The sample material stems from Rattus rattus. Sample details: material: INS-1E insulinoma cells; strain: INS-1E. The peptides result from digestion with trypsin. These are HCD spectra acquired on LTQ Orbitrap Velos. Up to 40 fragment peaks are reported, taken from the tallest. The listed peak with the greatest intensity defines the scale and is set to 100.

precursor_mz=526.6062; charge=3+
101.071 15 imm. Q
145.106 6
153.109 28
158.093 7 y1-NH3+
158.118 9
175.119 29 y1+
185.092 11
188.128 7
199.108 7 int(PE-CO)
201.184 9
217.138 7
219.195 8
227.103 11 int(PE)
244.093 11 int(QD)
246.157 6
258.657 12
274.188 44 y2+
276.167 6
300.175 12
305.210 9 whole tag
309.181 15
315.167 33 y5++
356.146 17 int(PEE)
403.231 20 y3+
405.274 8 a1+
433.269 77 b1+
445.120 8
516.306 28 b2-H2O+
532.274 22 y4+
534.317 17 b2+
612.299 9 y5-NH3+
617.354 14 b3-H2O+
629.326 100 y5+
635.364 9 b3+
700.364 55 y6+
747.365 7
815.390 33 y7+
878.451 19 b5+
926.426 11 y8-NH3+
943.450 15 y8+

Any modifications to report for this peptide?
Yes, this peptide has an iTRAQ 8-plex tag on the N-terminus.

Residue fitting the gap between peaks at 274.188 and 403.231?
The difference is 129.043, which corresponds to glutamate (E), residue mass 129.043.

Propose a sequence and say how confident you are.
[iTRAQ8plex]-QTTQDAPEEVR - near certain

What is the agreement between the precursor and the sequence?
Error -2.0 ppm vs. calculated m/z 526.6073.

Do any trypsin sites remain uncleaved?
Count: 0.